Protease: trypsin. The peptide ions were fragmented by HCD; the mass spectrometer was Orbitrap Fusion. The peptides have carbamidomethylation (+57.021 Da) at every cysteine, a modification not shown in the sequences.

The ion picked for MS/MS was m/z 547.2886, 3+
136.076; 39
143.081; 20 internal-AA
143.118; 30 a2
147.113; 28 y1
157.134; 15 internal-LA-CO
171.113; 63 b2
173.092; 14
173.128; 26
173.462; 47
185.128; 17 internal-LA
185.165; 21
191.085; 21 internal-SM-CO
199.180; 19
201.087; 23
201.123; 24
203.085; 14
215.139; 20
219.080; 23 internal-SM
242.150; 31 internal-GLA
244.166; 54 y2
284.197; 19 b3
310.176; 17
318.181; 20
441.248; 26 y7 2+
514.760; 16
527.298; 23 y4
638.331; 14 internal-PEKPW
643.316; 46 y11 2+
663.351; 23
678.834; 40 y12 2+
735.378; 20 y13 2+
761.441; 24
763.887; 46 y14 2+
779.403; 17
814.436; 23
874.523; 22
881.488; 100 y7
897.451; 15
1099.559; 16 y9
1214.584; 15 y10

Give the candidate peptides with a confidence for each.
1) IGLAADSMPEKPWPK [99%]

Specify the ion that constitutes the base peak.
Identity of m/z 881.488: y7 - the last 7 residues (PEKPWPK), charge 1+.

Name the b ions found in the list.
b2 and b3.